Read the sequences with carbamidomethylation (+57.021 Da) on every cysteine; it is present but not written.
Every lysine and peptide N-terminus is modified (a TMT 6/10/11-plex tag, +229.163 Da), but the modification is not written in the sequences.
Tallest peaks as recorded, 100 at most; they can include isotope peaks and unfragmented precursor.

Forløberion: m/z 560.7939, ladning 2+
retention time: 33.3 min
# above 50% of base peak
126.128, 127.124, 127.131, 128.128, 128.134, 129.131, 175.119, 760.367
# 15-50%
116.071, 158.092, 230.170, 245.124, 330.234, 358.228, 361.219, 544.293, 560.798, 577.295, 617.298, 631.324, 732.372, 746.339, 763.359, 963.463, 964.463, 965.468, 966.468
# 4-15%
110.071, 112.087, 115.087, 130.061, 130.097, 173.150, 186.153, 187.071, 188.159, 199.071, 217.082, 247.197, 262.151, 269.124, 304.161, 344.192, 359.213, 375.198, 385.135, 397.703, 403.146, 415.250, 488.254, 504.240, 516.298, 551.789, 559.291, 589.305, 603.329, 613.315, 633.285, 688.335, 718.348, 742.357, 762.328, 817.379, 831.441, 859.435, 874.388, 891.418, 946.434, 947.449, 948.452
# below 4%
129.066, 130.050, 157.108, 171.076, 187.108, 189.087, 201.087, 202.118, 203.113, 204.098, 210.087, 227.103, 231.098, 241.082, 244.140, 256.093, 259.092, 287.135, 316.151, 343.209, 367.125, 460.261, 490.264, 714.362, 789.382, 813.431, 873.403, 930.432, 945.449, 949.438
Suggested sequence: QGESEVSR (0.99)
Formula: C42[13C]4H78N13[15N]O18
Monoisotopic mass: 1119.5723 Da
Cleavages seen: 7 of 7
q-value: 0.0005
From protein: Cytoskeleton-associated protein 4 (CKAP4, Q07065)
Location: 192-199
Taxon: Homo sapiens
Peak annotations: 112.09 is immonium R-NH3, 126.13 is reporter ion, 127.12 is reporter ion, 127.13 is reporter ion, 128.13 is reporter ion, 128.13 is reporter ion, 129.13 is reporter ion, 157.11 is y1-H2O, 158.09 is y1-NH3, 175.12 is y1, 187.07 is int(GE), 187.11 is int(VS), 189.09 is int(ES-CO), 199.07 is int(ES-H2O), 217.08 is int(ES), 230.17 is cleaved tag, 244.14 is y2-H2O, 245.12 is y2-NH3, 262.15 is y2, 316.15 is int(SEV), 330.23 is a1, 343.21 is y3-H2O, 344.19 is y3-NH3, 358.23 is b1, 361.22 is y3, 403.15 is int(GESE), 415.25 is b2, 490.26 is y4, 516.30 is a3, 544.29 is b3, 551.79 is parent-H2O^2, 577.30 is y5, 603.33 is a4, 613.32 is b4-H2O, 631.32 is b4, 732.37 is a5, 742.36 is b5-H2O, 760.37 is b5, 763.36 is y7, 831.44 is a6, 859.44 is b6

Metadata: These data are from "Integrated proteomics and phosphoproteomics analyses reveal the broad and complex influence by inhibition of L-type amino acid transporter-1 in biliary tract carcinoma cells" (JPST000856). Sample from Homo sapiens. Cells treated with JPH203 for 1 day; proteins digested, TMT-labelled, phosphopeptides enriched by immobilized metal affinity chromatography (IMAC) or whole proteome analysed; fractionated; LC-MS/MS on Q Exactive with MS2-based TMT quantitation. The sample: strain: KKU-055; material: biliary tract cancer cells; extract: whole proteome. Proteolytic enzyme: trypsin. The mass spectrometer was Q Exactive.